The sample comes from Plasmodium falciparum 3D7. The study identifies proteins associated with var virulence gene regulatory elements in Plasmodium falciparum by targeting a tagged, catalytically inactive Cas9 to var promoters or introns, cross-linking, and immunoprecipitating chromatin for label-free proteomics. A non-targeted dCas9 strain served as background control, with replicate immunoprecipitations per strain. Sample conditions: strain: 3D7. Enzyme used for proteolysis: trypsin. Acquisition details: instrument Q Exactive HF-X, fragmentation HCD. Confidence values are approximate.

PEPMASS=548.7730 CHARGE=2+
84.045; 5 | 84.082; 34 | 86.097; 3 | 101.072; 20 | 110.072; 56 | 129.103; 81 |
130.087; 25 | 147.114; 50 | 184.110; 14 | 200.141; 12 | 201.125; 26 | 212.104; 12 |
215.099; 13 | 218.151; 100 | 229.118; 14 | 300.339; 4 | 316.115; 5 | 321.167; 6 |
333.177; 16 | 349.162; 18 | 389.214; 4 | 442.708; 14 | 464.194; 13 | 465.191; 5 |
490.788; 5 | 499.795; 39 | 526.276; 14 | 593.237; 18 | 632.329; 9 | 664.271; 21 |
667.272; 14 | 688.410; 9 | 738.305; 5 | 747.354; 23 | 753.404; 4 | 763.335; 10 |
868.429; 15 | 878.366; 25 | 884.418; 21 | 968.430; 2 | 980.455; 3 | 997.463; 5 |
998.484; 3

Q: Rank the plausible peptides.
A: VEDNIHQNK (confident)

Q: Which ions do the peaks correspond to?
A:
84.05	E-H2O immonium
84.08	K-NH3 immonium
86.10	L/I immonium
101.07	Q immonium
110.07	H immonium
129.10	y1-H2O
130.09	y1-NH3
147.11	y1
201.13	a2
229.12	b2
389.21	y3
526.28	y4
753.40	y6
868.43	y7
980.46	y8-NH3
997.46	y8

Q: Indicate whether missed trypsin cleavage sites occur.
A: None.

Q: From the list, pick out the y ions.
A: y1, y3, y4, y6, y7 and y8.

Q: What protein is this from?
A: ethanolamine kinase (PF3D7_1124600, Q8IIB7), residues 126 to 134.